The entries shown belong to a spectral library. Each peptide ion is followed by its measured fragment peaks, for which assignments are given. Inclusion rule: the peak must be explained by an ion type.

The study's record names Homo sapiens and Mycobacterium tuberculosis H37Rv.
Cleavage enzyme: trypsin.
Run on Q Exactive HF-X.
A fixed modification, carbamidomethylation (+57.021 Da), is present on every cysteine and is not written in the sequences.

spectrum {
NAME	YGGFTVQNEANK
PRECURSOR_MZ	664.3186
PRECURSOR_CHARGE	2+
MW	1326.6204
# mass,RA,label
120.08,40,immonium F
129.10,36,y1-H2O
130.09,9,y1-NH3
136.08,100,immonium Y
147.11,14,y1
193.10,13,a2
221.09,40,b2
244.09,6,int(NE)
244.13,6,y2-NH3
261.16,17,y2
278.11,47,b3
332.19,15,y3
363.17,5,int(GGFT)
372.15,6,int(QNE)
443.23,7,y4-H2O
461.23,10,y4
508.22,5,b5-H2O
575.28,23,y5
685.33,10,y6-H2O
686.31,21,y6-NH3
703.34,30,y6
802.41,31,y7
903.45,41,y8
1050.53,5,y9
1107.55,9,y10
1164.56,18,y11
}
Confidence: confident, 99%